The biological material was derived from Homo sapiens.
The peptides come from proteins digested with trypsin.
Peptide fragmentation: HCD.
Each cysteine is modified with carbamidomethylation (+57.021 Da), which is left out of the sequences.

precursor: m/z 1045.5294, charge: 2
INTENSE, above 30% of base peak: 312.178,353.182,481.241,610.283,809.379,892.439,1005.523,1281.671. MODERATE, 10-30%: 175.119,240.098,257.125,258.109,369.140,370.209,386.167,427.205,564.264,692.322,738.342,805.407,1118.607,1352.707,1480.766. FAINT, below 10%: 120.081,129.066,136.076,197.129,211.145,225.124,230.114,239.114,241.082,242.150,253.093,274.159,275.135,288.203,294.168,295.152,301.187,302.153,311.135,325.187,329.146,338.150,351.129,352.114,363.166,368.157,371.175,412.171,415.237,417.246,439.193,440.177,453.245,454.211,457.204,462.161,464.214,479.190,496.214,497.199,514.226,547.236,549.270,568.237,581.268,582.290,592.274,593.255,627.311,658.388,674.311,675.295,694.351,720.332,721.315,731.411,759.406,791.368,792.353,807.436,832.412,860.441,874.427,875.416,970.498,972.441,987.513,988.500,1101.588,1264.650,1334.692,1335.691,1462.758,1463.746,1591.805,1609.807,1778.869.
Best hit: (-17.03)-QLQQEQAYLLSLQHDHR (prob. 0.99)
PTMs: cyclisation to pyroglutamate on the N-terminus
Elemental formula: C91H140N28O29
Matched intensity: 86%
Cleavages seen: 15 of 16
From protein: Mitogen-activated protein kinase kinase kinase kinase 4 (MAP4K4, O95819)
Order taken from the database: Q1-L2
Explained peaks: 175.12 y1 +R | 312.18 y2 +H | 427.21 y3 +D | 564.26 y4 +H | 692.32 y5 +Q | 805.41 y6 +L | 892.44 y7 +S | 1005.52 y8 +L | 1118.61 y9 +L | 1281.67 y10 +Y | 1352.71 y11 +A | 1480.77 y12 +Q | 1609.81 y13 +E | 225.12 b2 +(-17.03)-QL | 353.18 b3 +Q | 481.24 b4 +Q | 610.28 b5 +E | 738.34 b6 +Q | 809.38 b7 +A | 972.44 b8 +Y | 1778.87 b15 | 294.17 y2-H2O | 295.15 y2-NH3 | 547.24 y4-NH3 | 674.31 y5-H2O | 675.30 y5-NH3 | 874.43 y7-H2O | 875.42 y7-NH3 | 987.51 y8-H2O | 988.50 y8-NH3 | 1101.59 y9-NH3 | 1264.65 y10-NH3 | 1334.69 y11-H2O | 1335.69 y11-NH3 | 1462.76 y12-H2O | 1463.75 y12-NH3 | 1591.81 y13-H2O | 464.21 b4-NH3 | 592.27 b5-H2O | 593.26 b5-NH3 | 720.33 b6-H2O | 721.32 b6-NH3 | 791.37 b7-H2O | 792.35 b7-NH3 | 197.13 a2 | 325.19 a3 | 453.25 a4 | 582.29 a5 | 230.11 QE-CO internal | 240.10 QE-H2O internal | 242.15 LQ internal | 253.09 HD internal | 257.13 QQ internal | 258.11 QE internal | 311.14 EQA-H2O internal | 329.15 EQA internal | 363.17 QAY internal | 368.16 QQE-H2O internal | 370.21 LQQ internal | 386.17 QQE internal | 457.20 QEQA internal | 514.23 QQEQ internal | 136.08 imm Y